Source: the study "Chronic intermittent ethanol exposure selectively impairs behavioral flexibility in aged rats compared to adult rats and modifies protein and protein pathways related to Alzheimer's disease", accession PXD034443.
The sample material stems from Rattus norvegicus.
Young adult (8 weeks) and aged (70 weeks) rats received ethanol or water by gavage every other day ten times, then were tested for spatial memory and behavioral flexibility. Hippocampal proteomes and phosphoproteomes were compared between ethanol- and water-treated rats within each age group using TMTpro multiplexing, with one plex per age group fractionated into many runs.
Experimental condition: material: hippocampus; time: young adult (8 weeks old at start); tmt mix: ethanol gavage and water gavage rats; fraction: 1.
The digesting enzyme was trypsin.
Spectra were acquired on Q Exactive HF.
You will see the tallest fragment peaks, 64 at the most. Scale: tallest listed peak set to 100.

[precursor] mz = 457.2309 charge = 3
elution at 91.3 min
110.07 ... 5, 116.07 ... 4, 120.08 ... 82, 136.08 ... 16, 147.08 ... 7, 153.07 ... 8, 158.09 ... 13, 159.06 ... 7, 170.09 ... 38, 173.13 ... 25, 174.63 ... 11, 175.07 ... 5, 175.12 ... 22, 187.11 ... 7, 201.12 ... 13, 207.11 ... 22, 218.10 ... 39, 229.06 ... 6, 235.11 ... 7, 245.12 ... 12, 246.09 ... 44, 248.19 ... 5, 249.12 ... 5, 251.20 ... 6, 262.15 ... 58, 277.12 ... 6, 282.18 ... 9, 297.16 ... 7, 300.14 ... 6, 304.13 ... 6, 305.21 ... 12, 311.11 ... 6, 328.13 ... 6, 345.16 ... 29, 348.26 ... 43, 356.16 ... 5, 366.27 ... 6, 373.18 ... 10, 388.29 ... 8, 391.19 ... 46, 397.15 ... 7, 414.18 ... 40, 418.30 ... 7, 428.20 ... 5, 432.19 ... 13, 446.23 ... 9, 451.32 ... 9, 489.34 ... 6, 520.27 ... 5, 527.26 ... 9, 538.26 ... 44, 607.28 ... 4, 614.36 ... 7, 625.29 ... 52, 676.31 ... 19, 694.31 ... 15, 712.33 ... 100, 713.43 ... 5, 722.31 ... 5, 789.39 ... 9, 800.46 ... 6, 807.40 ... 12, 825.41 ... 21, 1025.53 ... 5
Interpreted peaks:
  175.12 y1
  262.15 y2
  391.19 y3
  538.26 y4
  625.29 y5
  712.33 y6
  825.41 y7
  1025.53 y9
  246.09 b2
  345.16 b3
  432.19 b4
  158.09 y1-17
  245.12 y2-17
  373.18 y3-18
  607.28 y5-18
  694.31 y6-18
  807.40 y7-18
  229.06 b2-17
  328.13 b3-17
  414.18 b4-18
  527.26 b5-18
  218.10 a2
  147.08 SS-28 internal
  173.13 SI-28 internal
  175.07 SS internal
  187.11 VS internal
  201.12 SI internal
  207.11 SF-28 internal
  235.11 SF internal
  249.12 FE-28 internal
  277.12 FE internal
  120.08 Imm-F
Ranking:
#1 NMVSILSSFESR, 0.99
Monoisotopic mass: 1368.6708 Da | Precursor mass error: +0.1 ppm | Cleavages seen: 10 of 11 | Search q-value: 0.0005 | Organism: Rattus norvegicus | Neutral mass: 1368.671 Da | Order taken from the database: N1-M2